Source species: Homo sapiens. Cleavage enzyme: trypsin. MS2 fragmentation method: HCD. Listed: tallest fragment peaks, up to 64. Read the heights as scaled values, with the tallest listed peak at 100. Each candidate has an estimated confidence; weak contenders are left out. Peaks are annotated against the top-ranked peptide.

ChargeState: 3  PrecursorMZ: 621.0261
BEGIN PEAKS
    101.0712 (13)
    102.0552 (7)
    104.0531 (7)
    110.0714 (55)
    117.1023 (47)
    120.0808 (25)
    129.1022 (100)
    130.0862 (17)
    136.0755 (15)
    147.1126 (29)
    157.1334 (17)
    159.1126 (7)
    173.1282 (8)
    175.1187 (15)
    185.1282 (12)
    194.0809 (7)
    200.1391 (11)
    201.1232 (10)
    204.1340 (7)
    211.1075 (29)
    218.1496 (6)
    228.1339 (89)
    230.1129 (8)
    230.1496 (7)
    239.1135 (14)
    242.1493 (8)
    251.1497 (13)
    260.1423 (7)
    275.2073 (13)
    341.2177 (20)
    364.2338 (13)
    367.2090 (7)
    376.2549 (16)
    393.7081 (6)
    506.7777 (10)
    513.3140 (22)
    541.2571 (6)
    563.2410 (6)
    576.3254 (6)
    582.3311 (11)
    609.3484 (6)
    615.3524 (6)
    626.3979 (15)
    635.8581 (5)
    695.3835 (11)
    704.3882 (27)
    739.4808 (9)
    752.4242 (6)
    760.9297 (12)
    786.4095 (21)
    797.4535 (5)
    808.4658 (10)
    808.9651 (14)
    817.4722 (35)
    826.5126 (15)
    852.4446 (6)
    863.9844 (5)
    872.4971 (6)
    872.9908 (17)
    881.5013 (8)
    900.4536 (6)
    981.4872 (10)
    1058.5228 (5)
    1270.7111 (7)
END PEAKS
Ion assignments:
147.11: y1 +K
275.21: y2 +K
376.25: y3 +T
513.31: y4 +H
626.40: y5 +I
739.48: y6 +L
826.51: y7 +S
1270.71: y11
635.86: y11(2+)
704.39: y12(2+) +H
760.93: y13(2+) +L
817.47: y14(2+) +L
881.50: y15(2+) +Q
228.13: b2 +VQ
341.22: b3 +L
129.10: y1-18
130.09: y1-17
576.33: y10-18(2+)
695.38: y12-18(2+)
808.47: y14-18(2+)
808.97: y14-17(2+)
872.50: y15-18(2+)
872.99: y15-17(2+)
211.11: b2-17
200.14: a2
615.35: precursor-17(3+)
173.13: internal SL-28
201.12: internal SL
230.11: internal TQ
230.15: internal TK
239.11: internal HT
242.15: internal QL
251.15: internal LH
364.23: internal LLH
367.21: internal HTK
101.07: Imm-Q
110.07: Imm-H
Interpretation: VQLLHTQNTSLIHTKK
Confidence: 0.99
Calculated mass: 1860.0581 Da
Mass error: -0.9 ppm
Matched intensity: 71%
From protein: Myosin-3 (MYH3, P11055)
Position in protein: 1714-1729